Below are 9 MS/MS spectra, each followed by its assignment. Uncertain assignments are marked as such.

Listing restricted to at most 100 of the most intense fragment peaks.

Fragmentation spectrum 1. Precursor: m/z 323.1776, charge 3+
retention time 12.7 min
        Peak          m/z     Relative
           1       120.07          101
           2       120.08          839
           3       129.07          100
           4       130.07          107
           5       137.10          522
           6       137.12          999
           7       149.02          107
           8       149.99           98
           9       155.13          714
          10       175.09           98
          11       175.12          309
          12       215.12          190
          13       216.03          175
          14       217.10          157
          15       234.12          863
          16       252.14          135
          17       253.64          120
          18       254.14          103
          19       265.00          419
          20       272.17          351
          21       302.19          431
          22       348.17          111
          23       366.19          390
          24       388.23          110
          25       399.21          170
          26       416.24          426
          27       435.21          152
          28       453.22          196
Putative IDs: {"DK(+8)NSVNFK(+8)": "very strong"}
Backbone bonds with an ion: 6 of 7; Protein's organism: Homo sapiens
Ion assignments:
ion	m/z
y1-H2O	137.12
Imm-F	120.08
y1	155.13
y2	302.19
y3	416.24
b3	366.19
b4	453.22
y3-NH3	399.21
b4-H2O	435.21
b2	252.14
b3-H2O	348.17

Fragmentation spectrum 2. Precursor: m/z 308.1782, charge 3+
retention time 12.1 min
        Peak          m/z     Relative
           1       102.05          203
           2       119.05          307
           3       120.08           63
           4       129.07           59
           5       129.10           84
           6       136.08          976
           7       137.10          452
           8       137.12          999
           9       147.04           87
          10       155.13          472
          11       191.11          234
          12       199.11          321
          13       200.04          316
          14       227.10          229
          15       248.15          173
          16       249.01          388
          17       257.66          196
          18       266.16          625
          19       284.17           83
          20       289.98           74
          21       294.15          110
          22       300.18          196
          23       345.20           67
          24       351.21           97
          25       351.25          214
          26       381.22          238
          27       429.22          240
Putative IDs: {"YK(+8)ELPEK(+8)": "very strong"}
Backbone bonds with an ion: 5 of 6; Protein's organism: Homo sapiens
Ion assignments:
ion	m/z
y1-H2O	137.12
Imm-Y	136.08
y2-H2O	266.16
y1	155.13
int(PE-CO)	199.11
b3	429.22
y3	381.22
y3(2+)	191.11
int(PE)	227.10
Imm-E	102.05
b2	300.18
y2	284.17

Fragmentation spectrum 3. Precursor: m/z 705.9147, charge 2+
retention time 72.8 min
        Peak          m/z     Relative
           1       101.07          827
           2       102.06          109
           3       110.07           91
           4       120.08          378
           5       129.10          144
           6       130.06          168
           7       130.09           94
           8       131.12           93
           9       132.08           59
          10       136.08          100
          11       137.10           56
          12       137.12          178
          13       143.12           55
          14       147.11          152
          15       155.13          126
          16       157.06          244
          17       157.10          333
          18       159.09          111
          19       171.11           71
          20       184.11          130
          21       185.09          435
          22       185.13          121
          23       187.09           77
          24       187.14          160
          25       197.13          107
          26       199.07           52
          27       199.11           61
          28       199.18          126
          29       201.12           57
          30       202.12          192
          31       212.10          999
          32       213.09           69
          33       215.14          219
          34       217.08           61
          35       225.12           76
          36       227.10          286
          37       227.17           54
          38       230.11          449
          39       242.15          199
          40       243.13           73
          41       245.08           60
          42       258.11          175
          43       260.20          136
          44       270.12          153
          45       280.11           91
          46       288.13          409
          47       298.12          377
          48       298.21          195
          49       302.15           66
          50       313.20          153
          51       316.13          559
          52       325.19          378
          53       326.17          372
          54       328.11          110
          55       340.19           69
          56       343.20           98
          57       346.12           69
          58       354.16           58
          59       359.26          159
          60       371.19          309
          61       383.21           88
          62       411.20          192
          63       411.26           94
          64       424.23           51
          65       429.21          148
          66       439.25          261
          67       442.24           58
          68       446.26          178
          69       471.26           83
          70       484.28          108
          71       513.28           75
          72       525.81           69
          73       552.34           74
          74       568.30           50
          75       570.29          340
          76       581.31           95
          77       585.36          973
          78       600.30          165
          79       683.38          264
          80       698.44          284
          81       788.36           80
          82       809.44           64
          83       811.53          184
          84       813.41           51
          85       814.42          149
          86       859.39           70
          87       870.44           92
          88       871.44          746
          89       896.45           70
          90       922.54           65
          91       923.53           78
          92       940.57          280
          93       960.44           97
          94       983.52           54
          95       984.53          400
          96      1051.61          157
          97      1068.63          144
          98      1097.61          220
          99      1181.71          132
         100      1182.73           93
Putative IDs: {"(cam)-ATLQEILPEVLK": "moderate"}
Ion assignments:
ion	m/z
b2-H2O	212.10
y5	585.36
a1	101.07
b2	230.11
b3-H2O	325.19
int(PEV)	326.17
int(LQE)	371.19
y6	698.44
y8	940.57
int(LPEV)	439.25
a2	202.12
y7	811.53
b5	600.30
y3	359.26
y9-NH3	1051.61
y1	147.11
y9	1068.63
y1-H2O	129.10
y2	260.20
y10	1181.71
Imm-E	102.06
int(LQEI)	484.28
b3	343.20
y1-NH3	130.09
b4	471.26
y9-H2O(2+)	525.81
int(LPE)	340.19
b7-NH3	809.44

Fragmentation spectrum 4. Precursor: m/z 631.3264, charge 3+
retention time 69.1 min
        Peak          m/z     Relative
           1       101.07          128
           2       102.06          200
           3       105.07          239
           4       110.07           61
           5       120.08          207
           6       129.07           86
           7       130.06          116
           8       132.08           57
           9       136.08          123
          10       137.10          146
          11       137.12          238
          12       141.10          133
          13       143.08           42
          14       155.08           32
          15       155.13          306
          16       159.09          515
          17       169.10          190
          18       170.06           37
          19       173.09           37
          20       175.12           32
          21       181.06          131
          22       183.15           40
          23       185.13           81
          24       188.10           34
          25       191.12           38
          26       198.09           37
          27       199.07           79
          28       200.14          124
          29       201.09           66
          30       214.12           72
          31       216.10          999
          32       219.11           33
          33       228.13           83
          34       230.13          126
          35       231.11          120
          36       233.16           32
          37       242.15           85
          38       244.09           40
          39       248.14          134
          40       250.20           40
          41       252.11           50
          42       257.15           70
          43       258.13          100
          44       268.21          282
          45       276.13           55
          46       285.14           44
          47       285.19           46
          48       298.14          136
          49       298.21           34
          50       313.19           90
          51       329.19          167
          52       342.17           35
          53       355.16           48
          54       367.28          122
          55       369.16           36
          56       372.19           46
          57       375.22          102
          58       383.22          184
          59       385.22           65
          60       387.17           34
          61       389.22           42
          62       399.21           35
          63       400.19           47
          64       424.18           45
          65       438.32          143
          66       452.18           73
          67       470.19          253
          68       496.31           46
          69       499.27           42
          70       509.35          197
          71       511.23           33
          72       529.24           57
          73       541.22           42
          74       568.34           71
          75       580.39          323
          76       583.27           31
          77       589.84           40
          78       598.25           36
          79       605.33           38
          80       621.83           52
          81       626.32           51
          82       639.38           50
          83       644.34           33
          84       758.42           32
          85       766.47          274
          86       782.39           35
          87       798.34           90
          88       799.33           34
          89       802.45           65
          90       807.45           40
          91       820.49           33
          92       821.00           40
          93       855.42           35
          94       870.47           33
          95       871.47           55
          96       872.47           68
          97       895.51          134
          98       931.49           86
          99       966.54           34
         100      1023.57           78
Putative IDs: {"SQLPAEGDAGAEWAAAVLK(+8)": "very strong"}
Backbone bonds with an ion: 14 of 18; Protein's organism: Homo sapiens
Ion assignments:
ion	m/z
b2	216.10
Imm-W	159.09
y6	580.39
y1	155.13
y2	268.21
y7	766.47
int(PAEGD)	470.19
y1-H2O	137.12
Imm-E	102.06
y5	509.35
b3	329.19
y4	438.32
y8	895.51
Imm-Q	101.07
y3	367.28
y7-NH3(2+)	375.22
int(AAAV)	313.19
int(AAV)	242.15
b2-NH3	199.07
y10	1023.57
int(AAA)	214.12
b6	626.32
int(PAEG)	355.16
int(PAEGDA)	541.22
y2-H2O	250.20
int(GDA)	244.09
y12(2+)	605.33
b2-H2O	198.09
int(AEW-H2O)	369.16
int(AEW)	387.17
a2	188.10
y9	966.54

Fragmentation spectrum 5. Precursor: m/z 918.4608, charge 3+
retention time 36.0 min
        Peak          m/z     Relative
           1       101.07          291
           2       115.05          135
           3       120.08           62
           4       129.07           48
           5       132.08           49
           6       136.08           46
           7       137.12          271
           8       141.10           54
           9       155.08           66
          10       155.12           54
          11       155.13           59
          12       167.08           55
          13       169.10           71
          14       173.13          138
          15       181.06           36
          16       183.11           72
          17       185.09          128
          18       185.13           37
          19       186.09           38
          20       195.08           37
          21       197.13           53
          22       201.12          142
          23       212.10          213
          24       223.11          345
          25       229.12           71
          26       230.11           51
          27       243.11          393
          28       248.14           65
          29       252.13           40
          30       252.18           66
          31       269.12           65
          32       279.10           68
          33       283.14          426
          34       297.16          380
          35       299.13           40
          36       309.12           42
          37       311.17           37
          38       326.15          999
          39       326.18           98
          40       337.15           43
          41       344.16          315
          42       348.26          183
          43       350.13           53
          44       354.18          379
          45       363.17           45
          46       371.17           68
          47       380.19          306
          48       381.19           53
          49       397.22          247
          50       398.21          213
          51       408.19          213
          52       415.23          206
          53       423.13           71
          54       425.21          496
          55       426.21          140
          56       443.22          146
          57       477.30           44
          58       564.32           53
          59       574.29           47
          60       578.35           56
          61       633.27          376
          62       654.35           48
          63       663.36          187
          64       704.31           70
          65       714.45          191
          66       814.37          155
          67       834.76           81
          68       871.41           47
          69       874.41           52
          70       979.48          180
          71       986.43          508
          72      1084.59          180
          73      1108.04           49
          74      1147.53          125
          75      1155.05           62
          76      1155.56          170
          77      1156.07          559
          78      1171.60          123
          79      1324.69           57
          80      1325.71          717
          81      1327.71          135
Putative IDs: {"GGQTVPGQAPLC(cam)FDPGSPASDK(+8)TEGK(+8)K(+8)": "very strong"}
Backbone bonds with an ion: 13 of 26; Protein's organism: Homo sapiens
Ion assignments:
ion	m/z
b4-H2O	326.15
y13	1325.71
y22(2+)	1156.07
b5-H2O	425.21
int(PGQ)	283.14
b3	243.11
int(QAP)	297.16
int(PGQA)	354.18
int(PLC(cam)FD)	633.27
b4	344.16
Imm-Q	101.07
y1-H2O	137.12
a5	415.23
y6	714.45
y13(2+)	663.36
y3	348.26
y10	1084.59
y18(2+)	979.48
b5	443.22
b2	115.05
int(C(cam)FD)	423.13
int(PLC(cam))	371.17
Imm-F	120.08
y1	155.13
y5	578.35
y16(2+)	874.41
y13-H2O(2+)	654.35
y4	477.30

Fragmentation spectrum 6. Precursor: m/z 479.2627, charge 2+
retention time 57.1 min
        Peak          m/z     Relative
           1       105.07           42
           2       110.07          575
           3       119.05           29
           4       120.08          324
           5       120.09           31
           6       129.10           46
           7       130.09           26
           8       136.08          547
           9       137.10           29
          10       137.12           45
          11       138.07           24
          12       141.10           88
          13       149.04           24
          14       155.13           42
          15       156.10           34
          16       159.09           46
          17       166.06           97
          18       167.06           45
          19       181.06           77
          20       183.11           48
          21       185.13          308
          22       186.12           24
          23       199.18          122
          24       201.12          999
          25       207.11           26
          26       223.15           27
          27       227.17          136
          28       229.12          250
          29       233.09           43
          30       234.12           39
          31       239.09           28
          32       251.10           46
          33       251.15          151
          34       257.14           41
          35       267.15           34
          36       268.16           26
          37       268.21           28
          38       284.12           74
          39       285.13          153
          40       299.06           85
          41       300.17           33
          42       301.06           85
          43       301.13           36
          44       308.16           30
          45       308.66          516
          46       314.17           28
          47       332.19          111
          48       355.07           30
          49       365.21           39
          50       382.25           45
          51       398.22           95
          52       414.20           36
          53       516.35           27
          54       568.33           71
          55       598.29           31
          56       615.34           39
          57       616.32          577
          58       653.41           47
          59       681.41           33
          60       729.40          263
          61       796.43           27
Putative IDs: {"DIIHFFR(+10)": "strong"}
Backbone bonds with an ion: 4 of 6; Protein's organism: Homo sapiens
Ion assignments:
ion	m/z
a2	201.12
y4	616.32
Imm-H	110.07
y4(2+)	308.66
Imm-F	120.08
y1	185.13
y5	729.40
b2	229.12
int(HF)	285.13
int(IH)	251.15
int(II)	227.17
int(II-CO)	199.18
y2	332.19
int(IHF)	398.22
int(HF-CO)	257.14
y5(2+)	365.21
int(IH-CO)	223.15

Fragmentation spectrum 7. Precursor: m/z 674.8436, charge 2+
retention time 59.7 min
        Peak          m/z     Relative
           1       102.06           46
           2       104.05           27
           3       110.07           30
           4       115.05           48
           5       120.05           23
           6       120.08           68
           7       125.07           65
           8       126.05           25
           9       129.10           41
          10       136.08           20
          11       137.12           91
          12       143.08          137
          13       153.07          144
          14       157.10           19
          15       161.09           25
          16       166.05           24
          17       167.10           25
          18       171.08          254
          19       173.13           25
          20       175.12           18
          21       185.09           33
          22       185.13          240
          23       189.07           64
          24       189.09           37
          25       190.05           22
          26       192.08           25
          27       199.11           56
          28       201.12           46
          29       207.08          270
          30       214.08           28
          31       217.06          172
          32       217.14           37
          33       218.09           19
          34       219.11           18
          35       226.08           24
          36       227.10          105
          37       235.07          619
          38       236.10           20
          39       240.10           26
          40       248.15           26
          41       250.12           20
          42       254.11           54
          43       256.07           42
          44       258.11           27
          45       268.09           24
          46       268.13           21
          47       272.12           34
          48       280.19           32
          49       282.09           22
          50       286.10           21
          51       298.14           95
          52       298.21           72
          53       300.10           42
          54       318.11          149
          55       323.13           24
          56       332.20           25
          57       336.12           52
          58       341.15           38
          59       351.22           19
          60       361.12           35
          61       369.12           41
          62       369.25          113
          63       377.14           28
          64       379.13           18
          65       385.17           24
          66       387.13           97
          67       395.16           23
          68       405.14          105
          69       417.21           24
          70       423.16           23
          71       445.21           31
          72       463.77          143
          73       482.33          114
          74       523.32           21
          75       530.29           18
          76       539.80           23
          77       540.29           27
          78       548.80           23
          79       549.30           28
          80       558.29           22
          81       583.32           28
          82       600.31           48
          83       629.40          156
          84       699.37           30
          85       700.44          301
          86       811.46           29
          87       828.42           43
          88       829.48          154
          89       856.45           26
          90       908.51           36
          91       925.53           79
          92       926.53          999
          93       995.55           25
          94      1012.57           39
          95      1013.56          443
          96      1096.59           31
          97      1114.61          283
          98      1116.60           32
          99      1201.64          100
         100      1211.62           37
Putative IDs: {"M(ox)STSPEAFLALR(+10)": "very strong"}
Backbone bonds with an ion: 11 of 11; Protein's organism: Homo sapiens
Ion assignments:
ion	m/z
y8	926.53
b2	235.07
y9	1013.56
y6	700.44
y10	1114.61
a2	207.08
b2-CH4SO	171.08
y1	185.13
b2-H2O	217.06
y5	629.40
y7	829.48
b3-H2O	318.11
y8(2+)	463.77
y4	482.33
y3	369.25
int(PE)	227.10
b4-H2O	405.14
y11	1201.64
int(PEA)	298.14
y2	298.21
Imm-F	120.08
int(PE-CO)	199.11
b3	336.12
Imm-E	102.06
int(ST)	189.09
b3-CH4SO	272.12
int(SP)	185.09
y10-H2O	1096.59
y7-H2O	811.46
y10-H2O(2+) isotope	549.30
Imm-M	104.05
y9-H2O	995.55
int(AFL)	332.20
int(ST-CO)	161.09
int(SPEA)	385.17
y10-H2O(2+)	548.80
a4	395.16
b4	423.16
a1	120.05
int(PEAFL)	558.29
int(SP-CO)	157.10
int(AF)	219.11

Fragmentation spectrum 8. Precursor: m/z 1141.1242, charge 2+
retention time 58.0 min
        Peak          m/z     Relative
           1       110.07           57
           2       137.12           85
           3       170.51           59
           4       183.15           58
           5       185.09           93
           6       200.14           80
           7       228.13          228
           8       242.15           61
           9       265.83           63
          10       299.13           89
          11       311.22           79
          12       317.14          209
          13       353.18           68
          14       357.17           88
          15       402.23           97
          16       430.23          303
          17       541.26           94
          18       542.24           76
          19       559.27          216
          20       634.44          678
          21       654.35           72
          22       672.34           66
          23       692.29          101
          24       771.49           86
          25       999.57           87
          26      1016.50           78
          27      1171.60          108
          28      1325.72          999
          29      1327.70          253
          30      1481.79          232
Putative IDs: {"TTNIELQGVPNDEVHPLLGVK(+8)": "strong"}
Backbone bonds with an ion: 7 of 20; Protein's organism: Homo sapiens
Ion assignments:
ion	m/z
y12	1325.72
y6	634.44
b4	430.23
int(NI)	228.13
b5	559.27
b3	317.14
int(PNDEVH)	692.29
a4	402.23
b5-H2O	541.26
b2-H2O	185.09
b3-H2O	299.13
int(NIE)	357.17
y7	771.49
y1-H2O	137.12
int(NI-CO)	200.14
y3	311.22
b5-NH3	542.24
int(LQ)	242.15
Imm-H	110.07

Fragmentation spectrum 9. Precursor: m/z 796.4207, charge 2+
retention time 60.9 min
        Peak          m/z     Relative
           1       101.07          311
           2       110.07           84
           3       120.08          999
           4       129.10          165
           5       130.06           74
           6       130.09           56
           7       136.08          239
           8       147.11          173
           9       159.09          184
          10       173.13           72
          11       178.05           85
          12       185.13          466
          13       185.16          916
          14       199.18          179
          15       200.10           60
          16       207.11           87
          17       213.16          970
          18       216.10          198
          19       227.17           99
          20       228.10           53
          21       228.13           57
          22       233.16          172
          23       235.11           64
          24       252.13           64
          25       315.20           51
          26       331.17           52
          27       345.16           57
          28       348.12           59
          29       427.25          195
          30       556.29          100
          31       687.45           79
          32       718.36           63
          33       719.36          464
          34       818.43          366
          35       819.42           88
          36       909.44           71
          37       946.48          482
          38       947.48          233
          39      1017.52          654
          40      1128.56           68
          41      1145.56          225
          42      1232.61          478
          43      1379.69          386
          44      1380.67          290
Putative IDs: {"VLFSQAQVYELER(+10)": "very strong"}
Backbone bonds with an ion: 9 of 12
Ion assignments:
ion	m/z
Imm-F	120.08
b2	213.16
a2	185.16
y8	1017.52
y7	946.48
y10	1232.61
y1	185.13
y5	719.36
y11	1379.69
y6	818.43
Imm-Q	101.07
Imm-Y	136.08
int(SQ)	216.10
y3	427.25
y4	556.29
int(FS-CO)	207.11
y9-NH3	1128.56
int(FS)	235.11
int(QA)	200.10
int(QV)	228.13

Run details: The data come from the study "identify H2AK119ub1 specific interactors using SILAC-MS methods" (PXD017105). The analysed material came from Homo sapiens. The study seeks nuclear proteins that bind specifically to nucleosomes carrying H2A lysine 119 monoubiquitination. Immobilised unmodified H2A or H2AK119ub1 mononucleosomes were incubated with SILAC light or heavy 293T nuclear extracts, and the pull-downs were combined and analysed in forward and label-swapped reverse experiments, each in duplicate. Conditions of this sample: strain: HEK293T; material: nuclear extract pull-down; extract: mononucleosome pull-down, in-gel digest; bait: H2AK119ub1 mononucleosome and unmodified H2A mononucleosome mixed. Protein digestion was performed with trypsin. The instrument in this experiment was Q Exactive; ions were fragmented by HCD.